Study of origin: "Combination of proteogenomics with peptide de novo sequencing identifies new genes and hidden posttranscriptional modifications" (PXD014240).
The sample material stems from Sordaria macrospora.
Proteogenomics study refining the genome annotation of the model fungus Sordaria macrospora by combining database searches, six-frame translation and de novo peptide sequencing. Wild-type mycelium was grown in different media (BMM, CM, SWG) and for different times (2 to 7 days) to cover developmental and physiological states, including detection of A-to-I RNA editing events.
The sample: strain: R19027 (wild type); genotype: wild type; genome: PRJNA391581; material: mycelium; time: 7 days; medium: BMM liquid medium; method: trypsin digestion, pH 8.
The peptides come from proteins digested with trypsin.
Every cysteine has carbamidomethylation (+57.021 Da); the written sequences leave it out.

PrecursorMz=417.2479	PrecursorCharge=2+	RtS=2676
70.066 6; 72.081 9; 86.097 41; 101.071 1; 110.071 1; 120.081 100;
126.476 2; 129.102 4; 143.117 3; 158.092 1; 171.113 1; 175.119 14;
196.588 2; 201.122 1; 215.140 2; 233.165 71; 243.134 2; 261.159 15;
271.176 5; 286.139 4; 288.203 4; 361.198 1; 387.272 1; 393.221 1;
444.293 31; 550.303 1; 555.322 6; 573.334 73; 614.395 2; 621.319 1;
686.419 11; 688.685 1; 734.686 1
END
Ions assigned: y1 at 175.119; y2 at 288.203; y3 at 387.272; y4 at 444.293; y5 at 573.334; y6 at 686.419; b2 at 261.159; y1-NH3 at 158.092; y2-NH3 at 271.176; y5-H2O at 555.322; a2 at 233.165; internal LE-CO at 215.140; internal LE at 243.134; internal EGV at 286.139; imm(V) at 72.081; imm(L/I) at 86.097; imm(F) at 120.081
Best hit: FLEGVIR [0.99]
PTMs: none
Precursor error: +0.7 ppm
Share of listed intensity explained: 93%
Bonds covered: 6 of 6
Peptide ends: one end was not made by the enzyme